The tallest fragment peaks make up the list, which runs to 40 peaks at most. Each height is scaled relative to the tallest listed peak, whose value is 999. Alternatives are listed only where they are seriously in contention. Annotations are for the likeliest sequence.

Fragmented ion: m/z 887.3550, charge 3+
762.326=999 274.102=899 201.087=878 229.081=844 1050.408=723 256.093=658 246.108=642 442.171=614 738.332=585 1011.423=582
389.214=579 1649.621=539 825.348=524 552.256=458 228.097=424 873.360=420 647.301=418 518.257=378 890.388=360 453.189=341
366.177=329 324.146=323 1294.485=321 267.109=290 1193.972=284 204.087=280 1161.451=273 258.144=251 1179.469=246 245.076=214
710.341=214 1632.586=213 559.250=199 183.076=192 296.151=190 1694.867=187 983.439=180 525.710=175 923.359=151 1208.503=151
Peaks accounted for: {"y3 +NQK": 389.214, "y4 +E": 518.257, "y5 +E": 647.301, "y6 +D": 762.326, "y7 +Q": 890.388, "y8 +C[+57.0215]": 1050.408, "y8++": 525.710, "y9 +E": 1179.469, "y10 +D": 1294.485, "y13 +PEE": 1649.621, "y18++": 1193.972, "b2 +[+57.0215]-DT": 274.102, "b4 +WV": 559.250, "b6 +EH": 825.348, "b7 +W": 1011.423, "y2-NH3": 258.144, "y7-NH3": 873.360, "y9-H2O": 1161.451, "y13-NH3": 1632.586, "b2-H2O": 256.093, "b3-H2O": 442.171, "a2": 246.108, "a7": 983.439, "internal ED": 245.076, "internal EH": 267.109, "internal HW-CO": 296.151, "internal HW": 324.146, "internal VEH": 366.177, "internal EHW": 453.189, "internal WVEH": 552.256}
Candidate: [+57.0215]-DTWVEHWPEEDEC[+57.0215]QDEENQK
ID confidence: toss-up
Alternative assignments: D[+57.0215]TWVEHWPEEDEC[+57.0215]QDEENQK (long shot)
Measured neutral mass: 2659.043 Da

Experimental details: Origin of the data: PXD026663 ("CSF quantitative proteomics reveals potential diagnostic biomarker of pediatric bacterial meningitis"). Sample origin: Homo sapiens. Experimental condition: material: cerebrospinal fluid. Protein cleavage by trypsin. Mass spectrometer used: Q Exactive. Processing: isotope clusters collapsed and converted to charge 1; other peaks left as measured.